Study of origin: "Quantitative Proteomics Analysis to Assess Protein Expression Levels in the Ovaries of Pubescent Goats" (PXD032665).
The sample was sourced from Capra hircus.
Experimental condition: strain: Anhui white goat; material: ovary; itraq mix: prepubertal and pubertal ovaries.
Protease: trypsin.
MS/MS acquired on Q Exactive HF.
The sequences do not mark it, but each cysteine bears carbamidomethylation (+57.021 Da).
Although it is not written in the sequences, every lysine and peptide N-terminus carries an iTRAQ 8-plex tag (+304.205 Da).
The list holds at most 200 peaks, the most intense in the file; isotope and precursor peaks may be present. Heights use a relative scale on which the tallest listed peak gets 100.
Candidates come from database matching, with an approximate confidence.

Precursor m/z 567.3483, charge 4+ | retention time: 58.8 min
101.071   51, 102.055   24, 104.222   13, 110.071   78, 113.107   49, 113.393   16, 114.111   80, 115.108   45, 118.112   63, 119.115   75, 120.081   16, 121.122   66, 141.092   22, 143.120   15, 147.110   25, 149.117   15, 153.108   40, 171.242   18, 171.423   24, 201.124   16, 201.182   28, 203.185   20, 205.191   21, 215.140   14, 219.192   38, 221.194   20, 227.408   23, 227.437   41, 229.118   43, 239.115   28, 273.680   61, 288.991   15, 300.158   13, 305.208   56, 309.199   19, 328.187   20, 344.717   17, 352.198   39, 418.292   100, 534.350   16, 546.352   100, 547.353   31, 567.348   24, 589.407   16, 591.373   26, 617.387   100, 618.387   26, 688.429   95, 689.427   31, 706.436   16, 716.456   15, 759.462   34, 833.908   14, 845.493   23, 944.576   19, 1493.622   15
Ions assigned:
534.350 → y2
591.373 → y3
688.429 → y4
344.717 → y4²⁺
759.462 → y5
418.292 → b1
546.352 → b2
617.387 → b3
716.456 → b4
845.493 → b5
944.576 → b6
567.348 → prec⁴⁺
201.124 → int. VE-CO
229.118 → int. VE
328.187 → int. VEV
352.198 → int. ITH
101.071 → immonium Q
102.055 → immonium E
110.071 → immonium H
305.208 → tag ion
113.107 → reporter
114.111 → reporter
115.108 → reporter
118.112 → reporter
119.115 → reporter
121.122 → reporter
547.353 → b2 isotope
618.387 → b3 isotope
689.427 → y4 isotope
Top hit: LQAVEVVITHLAPGT[Dehydrated]K
Probability correct: 90%
Mods: dehydration on T15; Chemical formula: C90[13C]14H176N26[15N]2O27; Explained intensity: 69%; Backbone bonds with an ion: 10 of 15; Source protein: Calcium regulated heat stable protein 1 (CARHSP1, A0A8C2R3V5); Location: 161-176; Species: Capra hircus; Observed mass: 2265.364 Da